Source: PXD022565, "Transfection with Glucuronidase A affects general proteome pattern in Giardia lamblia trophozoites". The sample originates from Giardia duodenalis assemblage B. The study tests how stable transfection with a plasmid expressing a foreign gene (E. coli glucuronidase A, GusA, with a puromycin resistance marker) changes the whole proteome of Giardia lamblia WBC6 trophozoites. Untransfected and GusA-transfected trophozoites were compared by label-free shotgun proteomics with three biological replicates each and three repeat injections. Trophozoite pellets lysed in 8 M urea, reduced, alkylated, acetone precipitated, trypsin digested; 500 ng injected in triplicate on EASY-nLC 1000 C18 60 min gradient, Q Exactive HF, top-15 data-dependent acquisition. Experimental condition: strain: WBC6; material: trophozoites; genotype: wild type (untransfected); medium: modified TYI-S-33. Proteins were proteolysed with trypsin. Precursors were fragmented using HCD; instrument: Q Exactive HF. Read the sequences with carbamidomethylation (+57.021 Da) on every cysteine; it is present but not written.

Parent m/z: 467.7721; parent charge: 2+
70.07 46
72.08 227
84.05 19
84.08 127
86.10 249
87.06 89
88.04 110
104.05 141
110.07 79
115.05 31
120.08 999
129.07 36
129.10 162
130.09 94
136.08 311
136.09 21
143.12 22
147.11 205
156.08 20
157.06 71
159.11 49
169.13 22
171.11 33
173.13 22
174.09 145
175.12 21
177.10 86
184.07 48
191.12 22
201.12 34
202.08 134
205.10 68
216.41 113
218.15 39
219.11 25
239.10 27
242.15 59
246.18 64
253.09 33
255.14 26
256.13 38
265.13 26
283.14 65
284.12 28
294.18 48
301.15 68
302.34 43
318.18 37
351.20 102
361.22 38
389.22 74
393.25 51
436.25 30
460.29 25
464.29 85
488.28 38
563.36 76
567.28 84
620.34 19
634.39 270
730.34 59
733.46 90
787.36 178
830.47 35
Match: NSVAVAFVK
Confidence in the match: 0.99
Chemical formula: C43H71N11O12
Precursor error: +1.4 ppm
Bond coverage: 7 of 8
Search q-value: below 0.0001
Source protein: SSU ribosomal protein S9P/S16 (QR46_0337, A0A132NZX8)
Protein's organism: Giardia duodenalis
Assigned peaks: immonium V 72.08; immonium K-NH3 84.08; a1 87.06; immonium F 120.08; y1-H2O 129.10; y1-NH3 130.09; internal-VA-CO 143.12; y1 147.11; internal-VA 171.11; a2 174.09; b2-H2O 184.07; internal-AF-CO 191.12; b2 202.08; internal-AF 219.11; internal-AVA 242.15; y2 246.18; b3-H2O 283.14; b3-NH3 284.12; b3 301.15; internal-VAF 318.18; internal-AVAF 389.22; y3 393.25; y4 464.29; y5 563.36; y6 634.39; y7 733.46
Looks chimeric with: FGYTDGFK/2 at m/z 467.72, with b2 205.10; y2 294.18; y3 351.20; y5 567.28; y6 730.34; y7 787.36